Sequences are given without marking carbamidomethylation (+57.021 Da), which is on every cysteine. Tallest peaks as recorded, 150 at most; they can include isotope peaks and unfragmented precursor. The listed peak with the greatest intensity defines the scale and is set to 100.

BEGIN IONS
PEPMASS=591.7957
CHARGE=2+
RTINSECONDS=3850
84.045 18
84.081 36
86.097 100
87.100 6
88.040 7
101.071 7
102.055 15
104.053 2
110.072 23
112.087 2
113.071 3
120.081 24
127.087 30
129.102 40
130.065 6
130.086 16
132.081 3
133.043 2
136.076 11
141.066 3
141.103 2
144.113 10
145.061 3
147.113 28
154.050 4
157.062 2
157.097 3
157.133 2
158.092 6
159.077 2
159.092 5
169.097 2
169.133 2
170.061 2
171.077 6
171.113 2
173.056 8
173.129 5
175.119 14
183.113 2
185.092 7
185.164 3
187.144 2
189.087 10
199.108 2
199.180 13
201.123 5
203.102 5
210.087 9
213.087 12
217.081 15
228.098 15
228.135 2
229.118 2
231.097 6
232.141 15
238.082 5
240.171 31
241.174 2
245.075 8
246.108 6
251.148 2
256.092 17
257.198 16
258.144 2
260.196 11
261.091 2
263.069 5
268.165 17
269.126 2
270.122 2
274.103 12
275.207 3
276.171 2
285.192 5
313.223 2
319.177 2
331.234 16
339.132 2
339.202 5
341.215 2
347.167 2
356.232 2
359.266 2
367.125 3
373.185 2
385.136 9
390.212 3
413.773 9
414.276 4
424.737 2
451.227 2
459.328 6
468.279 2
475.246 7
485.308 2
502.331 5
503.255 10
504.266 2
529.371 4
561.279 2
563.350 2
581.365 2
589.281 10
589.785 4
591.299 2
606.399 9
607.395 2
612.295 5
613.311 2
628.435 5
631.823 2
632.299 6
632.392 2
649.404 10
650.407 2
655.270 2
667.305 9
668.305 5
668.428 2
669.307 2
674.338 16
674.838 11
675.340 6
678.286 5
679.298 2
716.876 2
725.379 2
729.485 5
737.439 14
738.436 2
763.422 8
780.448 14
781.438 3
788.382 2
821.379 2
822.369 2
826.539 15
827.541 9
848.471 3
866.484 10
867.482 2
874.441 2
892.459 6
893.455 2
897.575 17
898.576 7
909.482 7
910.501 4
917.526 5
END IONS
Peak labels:
147.113: y1
260.196: y2
331.234: y3
502.331: y4
649.404: y5
780.448: y6
909.482: y7
173.056: b2
274.103: b3
129.102: y1-H2O
130.086: y1-NH3
313.223: y3-H2O
485.308: y4-NH3
763.422: y6-NH3
892.459: y7-NH3
256.092: b3-H2O
385.136: b4-H2O
88.040: a1
145.061: a2
246.108: a3
356.232: int K(+43.01)AL
390.212: int FK(+43.01)A
84.045: imm. E-H2O
84.081: imm. K-NH3
86.097: imm. L/I
102.055: imm. E
104.053: imm. M
120.081: imm. F
87.100: imm. L/I 13C
650.407: y5 13C
893.455: y7-NH3 13C
Suggested sequence: DGTEMFK(+43.01)ALK
Confidence: 0.90
Mods: carbamylation on K7; Formula: C51H83N13O17S; Theoretical neutral mass: 1181.5751 Da; Precursor mass error: +1.5 ppm; Bonds covered: 8 of 9; Protein's organism: Dreissena polymorpha; Measured neutral mass: 1181.577 Da; Residues the ladder does not order: D1-G2

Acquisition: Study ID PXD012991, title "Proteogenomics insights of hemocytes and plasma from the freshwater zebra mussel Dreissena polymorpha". Sampled organism(s): Dreissena polymorpha. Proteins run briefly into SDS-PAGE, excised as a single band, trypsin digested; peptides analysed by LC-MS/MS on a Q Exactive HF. The enzyme used for digestion was trypsin.